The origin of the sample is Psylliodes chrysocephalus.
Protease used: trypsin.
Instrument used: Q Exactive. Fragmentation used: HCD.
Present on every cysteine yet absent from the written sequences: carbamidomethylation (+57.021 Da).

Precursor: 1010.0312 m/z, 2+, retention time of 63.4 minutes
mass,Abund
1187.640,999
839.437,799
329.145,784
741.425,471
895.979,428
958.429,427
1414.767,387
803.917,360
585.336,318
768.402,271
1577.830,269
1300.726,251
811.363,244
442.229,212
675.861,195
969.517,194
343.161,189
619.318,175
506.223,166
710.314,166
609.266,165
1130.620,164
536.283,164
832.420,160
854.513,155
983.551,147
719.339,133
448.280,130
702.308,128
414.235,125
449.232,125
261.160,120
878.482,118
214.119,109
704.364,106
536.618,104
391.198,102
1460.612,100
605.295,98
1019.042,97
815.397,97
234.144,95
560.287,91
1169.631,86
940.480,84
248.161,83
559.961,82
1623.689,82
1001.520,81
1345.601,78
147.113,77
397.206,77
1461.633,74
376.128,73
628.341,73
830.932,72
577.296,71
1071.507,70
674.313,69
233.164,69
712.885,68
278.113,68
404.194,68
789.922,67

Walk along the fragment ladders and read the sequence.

Precursor neutral mass is 2018.048 Da (m/z 1010.0312, charge state 2+).

In the y series, reading runs from the C-terminus and begins at water plus a proton (19.018):
y1 147.113: +128.095 = K
y2 248.161: +101.048 = T
y4 448.280: +200.119 = a gap, perhaps L/I + S, or T + V
y5 585.336: +137.056 = H
y? 741.425: +156.089 = a gap, perhaps R, or G + V
y? 854.513: +113.088 = L/I
y? 983.551: +129.038 = E
y? 1130.620: +147.069 = F
y? 1187.640: +57.020 = G
y? 1300.726: +113.086 = L/I
y? 1414.767: +114.041 = N
y? 1577.830: +163.063 = Y
Delta mass, final y ion to intact peptide (MH+): 441.23 = a gap, left open

With a proton (1.007) as the starting point, the b ladder from the N-terminus reads:
b2 214.119: +213.112 = a gap, perhaps G + R, or N + V
b3 329.145: +115.026 = D
b4 442.229: +113.084 = L/I
b5 605.295: +163.066 = Y
b6 719.339: +114.044 = N
b7 832.420: +113.081 = L/I

Sequence with mass gaps: {213.112}DLYNLGFEL{156.089}H{200.119}TK. Any L could be I.

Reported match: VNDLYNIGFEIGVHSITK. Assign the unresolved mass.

The gap of 213.112 is VN, calculated 213.111.
The gap of 156.089 is GV, calculated 156.090.
The gap of 200.119 is SI, calculated 200.116.
Whole peptide: calculated 2018.047 Da, measured 2018.048.

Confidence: 99%
Fragment annotation: 147.113: y1; 214.119: b2; 248.161: y2; 278.113: internal-YN; 329.145: b3; 343.161: internal-NDL; 391.198: internal-LYN; 414.235: a4; 442.229: b4; 448.280: y4; 506.223: internal-NDLY; 577.296: a5; 585.336: y5; 605.295: b5; 702.308: b6-17; 719.339: b6; 741.425: y7; 815.397: b7-17; 832.420: b7; 854.513: y8; 983.551: y9; 1001.520: p-17(2+); 1130.620: y10; 1169.631: y11-18; 1187.640: y11; 1300.726: y12; 1414.767: y13; 1577.830: y14